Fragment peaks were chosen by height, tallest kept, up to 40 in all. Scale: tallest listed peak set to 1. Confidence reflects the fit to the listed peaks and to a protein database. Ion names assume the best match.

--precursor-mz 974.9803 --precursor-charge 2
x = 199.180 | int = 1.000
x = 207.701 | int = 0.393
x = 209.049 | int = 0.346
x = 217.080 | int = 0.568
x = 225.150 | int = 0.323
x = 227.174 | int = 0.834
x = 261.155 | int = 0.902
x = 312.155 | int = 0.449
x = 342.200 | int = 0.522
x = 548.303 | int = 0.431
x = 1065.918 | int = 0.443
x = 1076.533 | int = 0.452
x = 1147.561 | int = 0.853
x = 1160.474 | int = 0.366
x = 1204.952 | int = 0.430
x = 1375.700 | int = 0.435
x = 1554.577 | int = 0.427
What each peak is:
m/z 261.155: y2
m/z 548.303: y5
m/z 1076.533: y10
m/z 1147.561: y11
m/z 1375.700: y13
m/z 227.174: b2
m/z 342.200: b3
m/z 199.180: a2
m/z 217.080: int DT
Possible peptides:
1. IIDTMDLAQQQGSSTVNK: 0.90
Mods: none
Bonds covered: 7 of 17
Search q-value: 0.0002
From protein: sulfate adenylyltransferase (cysNC, A0A0K2G723)
Location: 357-374

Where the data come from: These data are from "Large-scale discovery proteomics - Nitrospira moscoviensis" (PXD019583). The sample comes from Nitrospira moscoviensis. Conditions of this sample: run type: fraction series; strain: M-1; genome: NZ_CP011801.1; material: cells; medium: NOB mineral salts medium with nitrite; setting: membrane bioreactor, steady state; extract: soluble protein fraction, high pH reversed-phase fractionated; fraction: high pH fraction 5. Proteins were subjected to digestion with trypsin. The mass spectrometer was Q Exactive.